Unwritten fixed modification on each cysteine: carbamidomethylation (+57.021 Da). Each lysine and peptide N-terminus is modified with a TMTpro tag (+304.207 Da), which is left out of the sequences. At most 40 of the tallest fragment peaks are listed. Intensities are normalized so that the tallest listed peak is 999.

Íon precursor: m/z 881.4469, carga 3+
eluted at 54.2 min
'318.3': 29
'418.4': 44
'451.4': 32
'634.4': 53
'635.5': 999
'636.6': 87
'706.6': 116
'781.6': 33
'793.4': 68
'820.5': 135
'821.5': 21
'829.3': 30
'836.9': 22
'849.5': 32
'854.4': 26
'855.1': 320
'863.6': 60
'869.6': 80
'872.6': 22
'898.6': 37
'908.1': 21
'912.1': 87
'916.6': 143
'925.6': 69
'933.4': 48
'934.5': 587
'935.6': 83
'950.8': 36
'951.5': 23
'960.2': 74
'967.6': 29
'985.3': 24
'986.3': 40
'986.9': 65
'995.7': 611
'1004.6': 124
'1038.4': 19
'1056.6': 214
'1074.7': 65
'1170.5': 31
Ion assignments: 318.3: y3++; 418.4: b1+; 451.4: y1+; 635.5: y3+; 636.6: y3+ 13C; 706.6: y4+; 793.4: y5+; 820.5: b5+; 821.5: b5+ 13C; 855.1: y14++; 863.6: y6-NH3+; 912.1: y15++; 916.6: b6-H2O+ or b15-H2O++; 925.6: b15++; 934.5: b6+; 935.6: b6+ 13C; 960.2: b16-H2O++; 967.6: y7+; 995.7: b17-H2O++; 1004.6: b17++
Call: ISSEVNPPSDETDSSSAPSK - 0.90
PTMs: only the fixed ones
Molecular formula: C98[13C]14H182N24[15N]4O44
Calculated monoisotopic mass: 2641.3216 Da
Intensity explained: 80%
Backbone bonds with an ion: 8 of 19
Taxon: Homo sapiens
Neutral mass: 2641.319 Da

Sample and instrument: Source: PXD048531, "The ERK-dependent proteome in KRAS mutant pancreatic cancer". Taxon: Homo sapiens. Sample details: material: cultured cells; health: pancreatic ductal adenocarcinoma (KRAS mutant); extract: total peptides (global proteome); multiplexed conditions: SCH772984 1 uM vs vehicle (DMSO), 1 h and 24 h; fraction: 8. The sample was digested using trypsin. Spectra were acquired by CID fragmentation; the instrument was Orbitrap Fusion Lumos. The fragment scans are low resolution (about ±0.5 m/z).